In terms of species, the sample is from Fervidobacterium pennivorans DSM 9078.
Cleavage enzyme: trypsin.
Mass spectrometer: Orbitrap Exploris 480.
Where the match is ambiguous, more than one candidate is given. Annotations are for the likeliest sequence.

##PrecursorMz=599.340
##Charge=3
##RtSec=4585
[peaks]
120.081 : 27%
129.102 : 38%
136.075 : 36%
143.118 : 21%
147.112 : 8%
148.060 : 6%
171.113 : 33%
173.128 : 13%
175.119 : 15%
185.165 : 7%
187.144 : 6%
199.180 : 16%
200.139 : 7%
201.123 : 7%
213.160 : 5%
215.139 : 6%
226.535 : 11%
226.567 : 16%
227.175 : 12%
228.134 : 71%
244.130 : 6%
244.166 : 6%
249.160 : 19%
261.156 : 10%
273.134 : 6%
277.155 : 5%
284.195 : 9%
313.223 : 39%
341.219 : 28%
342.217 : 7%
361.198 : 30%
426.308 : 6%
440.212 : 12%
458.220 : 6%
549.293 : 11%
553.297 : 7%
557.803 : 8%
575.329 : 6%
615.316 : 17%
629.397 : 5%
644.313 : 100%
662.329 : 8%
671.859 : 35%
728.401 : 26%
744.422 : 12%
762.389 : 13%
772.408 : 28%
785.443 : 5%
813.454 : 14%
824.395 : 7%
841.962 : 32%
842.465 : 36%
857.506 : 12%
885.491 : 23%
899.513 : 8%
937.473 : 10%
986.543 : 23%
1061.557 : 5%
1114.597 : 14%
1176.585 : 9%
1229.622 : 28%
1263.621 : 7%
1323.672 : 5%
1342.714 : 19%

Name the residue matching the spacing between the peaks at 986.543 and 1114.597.
The spacing comes out at 128.054. That corresponds to glutamine (Q), residue mass 128.059.

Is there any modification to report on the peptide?
No.

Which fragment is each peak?
175.119 y1, 361.198 y2, 644.313 y5, 772.408 y6, 885.491 y7, 986.543 y8, 1114.597 y9, 557.803 y9²⁺, 1229.622 y10, 615.316 y10²⁺, 1342.714 y11, 671.859 y11²⁺, 728.401 y12²⁺, 813.454 y14²⁺, 841.962 y15²⁺, 171.113 b2, 228.134 b3, 341.219 b4, 549.293 y9-NH3²⁺, 143.118 a2, 200.139 a3, 313.223 a4, 187.144 int TL-CO, 199.180 int LI-CO, 215.139 int TL, 227.175 int LI, 284.195 int GLI, 842.465 y15²⁺ isotope

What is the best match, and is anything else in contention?
IGGLILDQTLKPGEWR [0.99]

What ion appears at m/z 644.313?
Identity of m/z 644.313: y5 - the last 5 residues (PGEWR), charge 1+.